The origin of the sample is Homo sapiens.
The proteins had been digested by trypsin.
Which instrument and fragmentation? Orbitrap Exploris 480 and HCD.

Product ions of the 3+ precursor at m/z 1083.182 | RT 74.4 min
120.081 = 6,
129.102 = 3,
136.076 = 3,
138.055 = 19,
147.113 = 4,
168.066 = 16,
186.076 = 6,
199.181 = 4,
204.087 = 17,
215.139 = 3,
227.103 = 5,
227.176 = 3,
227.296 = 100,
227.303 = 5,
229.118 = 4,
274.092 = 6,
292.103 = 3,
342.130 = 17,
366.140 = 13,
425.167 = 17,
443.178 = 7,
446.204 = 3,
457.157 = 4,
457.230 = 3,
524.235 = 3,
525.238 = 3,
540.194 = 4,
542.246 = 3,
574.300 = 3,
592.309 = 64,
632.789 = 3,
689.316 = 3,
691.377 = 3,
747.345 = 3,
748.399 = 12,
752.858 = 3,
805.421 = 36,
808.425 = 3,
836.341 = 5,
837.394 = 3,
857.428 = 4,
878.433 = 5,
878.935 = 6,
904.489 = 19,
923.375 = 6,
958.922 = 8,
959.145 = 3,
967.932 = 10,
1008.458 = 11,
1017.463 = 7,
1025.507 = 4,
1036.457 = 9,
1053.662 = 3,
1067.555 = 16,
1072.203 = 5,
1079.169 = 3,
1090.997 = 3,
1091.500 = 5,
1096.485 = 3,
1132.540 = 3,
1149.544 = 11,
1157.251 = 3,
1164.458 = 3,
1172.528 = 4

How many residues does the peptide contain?
Its length is 30 residues.

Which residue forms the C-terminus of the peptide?
That is lysine (K).

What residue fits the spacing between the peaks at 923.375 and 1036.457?
A difference of 113.082 is observed; it matches leucine or isoleucine (L/I), residue mass 113.084.

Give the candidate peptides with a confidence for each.
KGEFSGDDSLLDLDPEDTVFYVGGVPSNFK
Match confidence: 99%
Runners-up: none close

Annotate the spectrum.
147.113 is y1, 592.309 is y5, 691.377 is y6, 748.399 is y7, 805.421 is y8, 904.489 is y9, 1067.555 is y10, 878.433 is y16^2, 836.341 is b8, 923.375 is b9, 1036.457 is b10, 1149.544 is b11, 632.789 is b12^2, 967.932 is b18^2, 1017.463 is b19^2, 1090.997 is b20^2, 1172.528 is b21^2, 129.102 is y1-H2O, 574.300 is y5-H2O, 958.922 is b18-H2O^2, 1008.458 is b19-H2O^2, 199.181 is int. LL-CO, 227.103 is int. PE, 227.176 is int. LL, 229.118 is int. LD, 342.130 is int. DPE, 443.178 is int. PEDT, 446.204 is int. PSNF, 457.157 is int. DPED, 457.230 is int. LDLD, 542.246 is int. PEDTV, 689.316 is int. PEDTVF, 120.081 is imm F, 136.076 is imm Y, 878.935 is y16^2 13C, 1091.500 is b20^2 13C

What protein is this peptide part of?
Laminin subunit alpha-4 (LAMA4, Q16363), residues 963 to 992.

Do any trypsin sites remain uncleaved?
The enzyme failed to cut after K1, giving a count of 1.